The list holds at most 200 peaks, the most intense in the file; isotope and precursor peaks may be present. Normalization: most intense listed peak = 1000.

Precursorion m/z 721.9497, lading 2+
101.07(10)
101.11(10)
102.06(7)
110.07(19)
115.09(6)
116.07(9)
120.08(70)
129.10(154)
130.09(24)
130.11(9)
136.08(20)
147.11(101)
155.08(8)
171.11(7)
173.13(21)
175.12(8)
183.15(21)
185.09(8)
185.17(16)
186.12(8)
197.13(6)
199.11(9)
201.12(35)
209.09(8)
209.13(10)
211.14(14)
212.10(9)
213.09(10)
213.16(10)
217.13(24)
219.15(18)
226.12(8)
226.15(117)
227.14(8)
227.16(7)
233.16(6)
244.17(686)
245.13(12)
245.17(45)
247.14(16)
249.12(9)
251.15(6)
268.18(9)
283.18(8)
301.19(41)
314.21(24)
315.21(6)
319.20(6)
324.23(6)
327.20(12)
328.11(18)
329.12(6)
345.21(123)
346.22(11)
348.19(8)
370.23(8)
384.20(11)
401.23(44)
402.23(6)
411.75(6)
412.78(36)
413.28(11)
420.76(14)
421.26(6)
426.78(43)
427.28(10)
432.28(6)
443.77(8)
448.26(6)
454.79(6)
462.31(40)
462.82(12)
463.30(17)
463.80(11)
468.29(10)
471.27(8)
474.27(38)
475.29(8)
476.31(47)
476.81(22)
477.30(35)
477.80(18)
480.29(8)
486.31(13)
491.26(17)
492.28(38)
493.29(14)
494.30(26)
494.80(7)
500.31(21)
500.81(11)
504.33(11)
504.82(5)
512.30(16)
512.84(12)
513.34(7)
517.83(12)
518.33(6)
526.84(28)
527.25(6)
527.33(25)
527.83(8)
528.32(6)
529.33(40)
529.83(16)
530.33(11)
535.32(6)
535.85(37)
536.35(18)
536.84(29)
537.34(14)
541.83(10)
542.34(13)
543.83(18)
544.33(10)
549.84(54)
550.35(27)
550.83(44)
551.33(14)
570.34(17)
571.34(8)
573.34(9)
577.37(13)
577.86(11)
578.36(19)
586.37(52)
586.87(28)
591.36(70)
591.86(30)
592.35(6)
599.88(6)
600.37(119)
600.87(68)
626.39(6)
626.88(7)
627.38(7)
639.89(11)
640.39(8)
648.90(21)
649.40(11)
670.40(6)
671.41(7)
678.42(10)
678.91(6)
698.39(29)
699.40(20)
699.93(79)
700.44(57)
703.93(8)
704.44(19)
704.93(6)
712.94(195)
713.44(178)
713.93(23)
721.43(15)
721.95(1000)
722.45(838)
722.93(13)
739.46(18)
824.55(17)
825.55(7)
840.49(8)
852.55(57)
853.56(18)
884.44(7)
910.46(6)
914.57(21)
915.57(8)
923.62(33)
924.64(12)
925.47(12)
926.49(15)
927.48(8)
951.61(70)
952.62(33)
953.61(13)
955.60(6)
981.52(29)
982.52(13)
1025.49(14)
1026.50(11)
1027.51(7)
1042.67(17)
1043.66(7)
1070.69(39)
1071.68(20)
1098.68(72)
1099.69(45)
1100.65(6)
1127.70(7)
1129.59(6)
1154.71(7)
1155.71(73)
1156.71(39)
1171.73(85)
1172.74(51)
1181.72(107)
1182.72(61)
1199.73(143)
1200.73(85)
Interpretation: PFRKPLIVFTPK - almost certain, 99%
Chemical formula: C72H115N17O14
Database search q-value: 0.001
Observed mass: 1441.885 Da
Peptide ends: one end was not made by the enzyme
Order not shown by the fragments: P1-F2, P5-L6
Fragment matches: imm. K = 101.11, imm. F = 120.08, y1-H2O = 129.10, y1-NH3 = 130.09, y1-H2O+i = 130.11, y1 = 147.11, TP-CO internal = 171.11, PL-CO internal = 183.15, IV-CO internal = 185.17, TP internal = 199.11, PL internal = 211.14, IV internal = 213.16, a2 = 217.13, VF-CO internal = 219.15, y2-H2O = 226.15, y2-NH3 = 227.14, y2-H2O+i = 227.16, y2 = 244.17, b2 = 245.13, y2+i = 245.17, VF internal = 247.14, FT internal = 249.12, PLI internal = 324.23, y3-H2O = 327.20, y3 = 345.21, y3+i = 346.22, VFT internal = 348.19, b6(2+) = 370.23, b3-NH3 = 384.20, b3 = 401.23, b3+i = 402.23, b7(2+) = 426.78, y4-H2O = 474.27, b8(2+) = 476.31, b8(2+)+i = 476.81, y4 = 492.28, b4-NH3 = 512.30, y9-H2O(2+) = 512.84, y9-H2O(2+)+i = 513.34, b4 = 529.33, b4+i = 530.33, b9(2+) = 549.84, b9(2+)+i = 550.35, y5-H2O = 573.34, y10(2+) = 599.88, b10(2+) = 600.37, b10(2+)+i = 600.87, b11-H2O(2+) = 639.89, b11-H2O(2+)+i = 640.39, b11(2+) = 648.90, b11(2+)+i = 649.40, y6 = 704.44, parent-H2O(2+) = 712.94, parent-H2O(2+)+i = 713.44, parent(2+) = 721.95, parent(2+)+i = 722.45, b6 = 739.46, a7 = 824.55, a7+i = 825.55, b7 = 852.55, y8 = 914.57, y8+i = 915.57, a8 = 923.62, b8 = 951.61, b8+i = 952.62, y9 = 1042.67, a9 = 1070.69, a9+i = 1071.68, b9 = 1098.68, b9+i = 1099.69, a10 = 1171.73, a10+i = 1172.74, b10-H2O = 1181.72, b10-H2O+i = 1182.72, b10 = 1199.73, b10+i = 1200.73

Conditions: Organism(s): Mus musculus. Sample details: strain: NRAS-mutated mouse melanoma cells; material: cultured melanoma cells; medium: HAM F-12 with 10% fetal bovine serum; extract: anti-ARAF immunoprecipitation, on-bead tryptic digest. Protease: trypsin. Setup: Q Exactive HF-X, HCD.